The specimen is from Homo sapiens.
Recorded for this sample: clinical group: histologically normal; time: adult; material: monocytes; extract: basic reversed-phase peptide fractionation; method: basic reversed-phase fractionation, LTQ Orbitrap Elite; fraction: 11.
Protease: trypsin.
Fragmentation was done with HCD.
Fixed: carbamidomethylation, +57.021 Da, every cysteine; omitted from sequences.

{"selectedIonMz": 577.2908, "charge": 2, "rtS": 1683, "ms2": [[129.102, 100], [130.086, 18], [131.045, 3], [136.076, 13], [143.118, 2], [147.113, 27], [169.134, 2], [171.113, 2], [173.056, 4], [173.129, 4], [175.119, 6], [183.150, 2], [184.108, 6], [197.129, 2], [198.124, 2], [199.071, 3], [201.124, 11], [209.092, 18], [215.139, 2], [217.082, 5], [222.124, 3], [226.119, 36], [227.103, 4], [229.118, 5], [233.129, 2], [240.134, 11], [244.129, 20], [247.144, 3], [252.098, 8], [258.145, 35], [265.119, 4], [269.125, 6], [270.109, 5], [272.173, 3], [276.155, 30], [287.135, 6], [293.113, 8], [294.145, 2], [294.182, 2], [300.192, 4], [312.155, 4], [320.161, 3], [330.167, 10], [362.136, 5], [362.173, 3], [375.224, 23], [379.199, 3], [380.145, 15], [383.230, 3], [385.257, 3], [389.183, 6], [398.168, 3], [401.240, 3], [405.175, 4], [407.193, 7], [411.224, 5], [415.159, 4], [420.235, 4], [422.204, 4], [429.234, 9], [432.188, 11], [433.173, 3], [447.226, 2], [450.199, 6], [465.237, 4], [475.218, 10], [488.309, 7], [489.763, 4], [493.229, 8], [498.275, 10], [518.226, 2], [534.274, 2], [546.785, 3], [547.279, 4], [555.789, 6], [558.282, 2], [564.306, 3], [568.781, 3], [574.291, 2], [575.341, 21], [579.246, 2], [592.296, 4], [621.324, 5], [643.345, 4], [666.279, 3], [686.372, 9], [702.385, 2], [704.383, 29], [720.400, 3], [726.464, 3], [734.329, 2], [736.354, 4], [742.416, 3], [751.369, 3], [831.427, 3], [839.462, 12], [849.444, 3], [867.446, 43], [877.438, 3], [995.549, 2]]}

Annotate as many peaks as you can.
129.102 y1-H2O, 867.446 y7, 258.145 y2-H2O, 276.155 y2, 704.383 y6, 147.113 y1, 375.224 y3, 575.341 y5, 130.086 y1-NH3, 380.145 internal YES, 136.076 Y immonium, 201.124 internal SL, 432.188 b3-H2O, 330.167 internal ESL, 498.275 y8++, 686.372 y6-H2O, 429.234 internal ESLV, 293.113 internal YE, 493.229 internal YESL, 488.309 y4, 269.125 b2-H2O, 450.199 b3, 287.135 b2, 362.136 internal YES-H2O, 229.118 internal VE, 270.109 b2-NH3, 217.082 internal ES, 312.155 internal ESL-H2O, 300.192 internal SLV, 422.204 a3, 489.763 y8-NH3++, 173.129 internal SL-CO, 265.119 internal YE-CO, 199.071 internal ES-H2O, 433.173 b3-NH3, 131.045 a1, 849.444 y7-H2O, 666.279 b5, 568.781 prec-NH3++, 995.549 y8, 579.246 b4

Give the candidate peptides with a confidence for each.
1. (carb)-DKYESLVEK (prob. 99%)

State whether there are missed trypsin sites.
1, after K2.

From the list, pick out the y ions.
y1, y2, y3, y4, y5, y6, y7 and y8.

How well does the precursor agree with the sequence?
Referenced to the computed m/z of 577.2904, the error is +0.7 ppm.

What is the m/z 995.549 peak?
m/z 995.549 is y8: the last 8 residues (KYESLVEK), charge 1+.